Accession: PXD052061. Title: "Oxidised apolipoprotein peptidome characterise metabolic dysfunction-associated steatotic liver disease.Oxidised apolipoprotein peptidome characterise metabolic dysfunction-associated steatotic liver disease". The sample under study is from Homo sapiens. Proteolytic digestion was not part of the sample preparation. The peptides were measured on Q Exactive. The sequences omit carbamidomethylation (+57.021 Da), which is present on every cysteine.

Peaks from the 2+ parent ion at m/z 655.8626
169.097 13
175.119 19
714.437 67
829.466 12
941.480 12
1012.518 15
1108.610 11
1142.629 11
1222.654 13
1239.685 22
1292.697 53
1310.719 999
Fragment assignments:
  175.119 y1 +R
  714.437 y6
  829.466 y7 +D
  1142.629 y10 +LAE
  1239.685 y11 +P
  169.097 b2 +AP
  941.480 y8-17
  1012.518 y9-17
  1222.654 y11-17
  1310.719 p
ID: APLAEDVRGNLR
ID confidence: 90%
Formula: C55H95N19O18
Monoisotopic mass: 1309.7102 Da
Mass error: +0.3 ppm
Cleavages seen: 5 of 11
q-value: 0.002
Protein: Apolipoprotein A-IV (APOA4, P06727)
Residues whose order the peaks leave open: L3-E5, V7-L11